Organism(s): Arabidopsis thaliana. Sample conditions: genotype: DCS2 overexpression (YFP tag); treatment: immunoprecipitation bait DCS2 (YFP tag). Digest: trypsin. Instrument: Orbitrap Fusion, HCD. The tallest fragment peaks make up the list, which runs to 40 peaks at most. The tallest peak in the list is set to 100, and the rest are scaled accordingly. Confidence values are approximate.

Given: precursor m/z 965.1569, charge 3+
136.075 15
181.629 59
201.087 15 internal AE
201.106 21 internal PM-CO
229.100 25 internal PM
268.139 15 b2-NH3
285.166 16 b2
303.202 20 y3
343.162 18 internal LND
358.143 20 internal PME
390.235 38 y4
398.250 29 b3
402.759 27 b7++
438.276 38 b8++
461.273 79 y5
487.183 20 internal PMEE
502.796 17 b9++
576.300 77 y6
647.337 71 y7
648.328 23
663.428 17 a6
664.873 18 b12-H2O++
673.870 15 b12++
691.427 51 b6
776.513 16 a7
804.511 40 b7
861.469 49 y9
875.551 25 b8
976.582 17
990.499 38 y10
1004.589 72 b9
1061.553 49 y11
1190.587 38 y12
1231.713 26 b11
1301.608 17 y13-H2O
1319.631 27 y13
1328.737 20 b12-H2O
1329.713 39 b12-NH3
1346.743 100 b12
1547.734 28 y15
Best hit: QRIPPVLAELNDPMEEAETIAN(+0.98)ASGVK (prob. 99%)
Modified residues: deamidation on N22 | Chemical formula: C124H205N33O44S | Monoisotopic mass: 2892.4539 Da | Precursor error: -1.7 ppm | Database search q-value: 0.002 | Neutral mass: 2892.449 Da | Residues the ladder does not order: Q1-R2, P4-V6, L10-N11, P13-M14, T19-I20, G25-K27